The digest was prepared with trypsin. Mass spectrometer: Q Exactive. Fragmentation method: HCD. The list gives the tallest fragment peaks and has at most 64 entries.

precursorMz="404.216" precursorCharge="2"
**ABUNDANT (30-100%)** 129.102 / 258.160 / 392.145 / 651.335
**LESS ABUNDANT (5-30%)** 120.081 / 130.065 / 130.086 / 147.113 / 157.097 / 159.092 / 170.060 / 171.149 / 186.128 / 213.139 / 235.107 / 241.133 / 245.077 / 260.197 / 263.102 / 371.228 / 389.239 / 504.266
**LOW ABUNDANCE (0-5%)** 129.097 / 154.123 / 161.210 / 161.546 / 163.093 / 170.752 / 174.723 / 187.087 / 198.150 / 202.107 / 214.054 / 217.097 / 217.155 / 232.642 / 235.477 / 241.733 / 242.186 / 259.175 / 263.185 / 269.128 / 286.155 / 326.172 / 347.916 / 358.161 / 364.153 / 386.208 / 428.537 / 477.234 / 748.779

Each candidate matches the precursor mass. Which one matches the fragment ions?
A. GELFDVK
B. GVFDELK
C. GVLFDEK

B

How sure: 99%
Peak labels:
120.081  Imm-F
129.102  a2
130.086  y1-17
147.113  y1
157.097  b2
235.107  internal-FD-28
242.186  y2-18
245.077  internal-DE
260.197  y2
263.102  internal-FD
286.155  b3-18
326.172  y5(2+)
358.161  internal-DEL
371.228  y3-18
389.239  y3
392.145  internal-FDE
504.266  y4
651.335  y5